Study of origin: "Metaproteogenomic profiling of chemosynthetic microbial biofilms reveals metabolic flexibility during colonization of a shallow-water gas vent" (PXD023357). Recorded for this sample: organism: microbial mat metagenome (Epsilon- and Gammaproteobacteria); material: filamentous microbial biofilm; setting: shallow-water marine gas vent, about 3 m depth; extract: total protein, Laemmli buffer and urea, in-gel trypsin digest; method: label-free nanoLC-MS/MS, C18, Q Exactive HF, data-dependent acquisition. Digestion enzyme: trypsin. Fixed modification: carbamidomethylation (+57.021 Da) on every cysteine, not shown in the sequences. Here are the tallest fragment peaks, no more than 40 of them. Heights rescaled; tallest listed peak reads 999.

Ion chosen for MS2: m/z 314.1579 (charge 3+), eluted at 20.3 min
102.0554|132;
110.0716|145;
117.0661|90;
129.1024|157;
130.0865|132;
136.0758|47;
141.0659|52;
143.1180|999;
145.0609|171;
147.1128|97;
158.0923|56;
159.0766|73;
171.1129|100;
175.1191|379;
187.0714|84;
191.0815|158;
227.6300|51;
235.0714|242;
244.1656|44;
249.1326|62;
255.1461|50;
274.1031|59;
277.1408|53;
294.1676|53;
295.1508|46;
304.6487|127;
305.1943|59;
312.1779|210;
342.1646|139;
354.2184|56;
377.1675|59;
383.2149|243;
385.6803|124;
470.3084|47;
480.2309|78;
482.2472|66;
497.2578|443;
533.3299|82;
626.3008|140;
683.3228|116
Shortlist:
  GLSGENAHR, confident, 99%
Mods: none
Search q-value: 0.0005
Residues the ladder does not order: G1-L2
Ions assigned: 102.0554: E immonium; 110.0716: H immonium; 117.0661: internal SG-CO; 143.1180: a2; 145.0609: internal SG; 158.0923: y1-NH3; 159.0766: internal GE-CO; 171.1129: b2; 175.1191: y1; 187.0714: internal GE; 249.1326: y4²⁺; 274.1031: internal SGE; 294.1676: y2-H2O; 295.1508: y2-NH3; 304.6487: y5-H2O²⁺; 312.1779: y2; 342.1646: y6²⁺; 377.1675: y7-NH3²⁺; 383.2149: y3; 385.6803: y7²⁺; 480.2309: y4-NH3; 497.2578: y4; 626.3008: y5; 683.3228: y6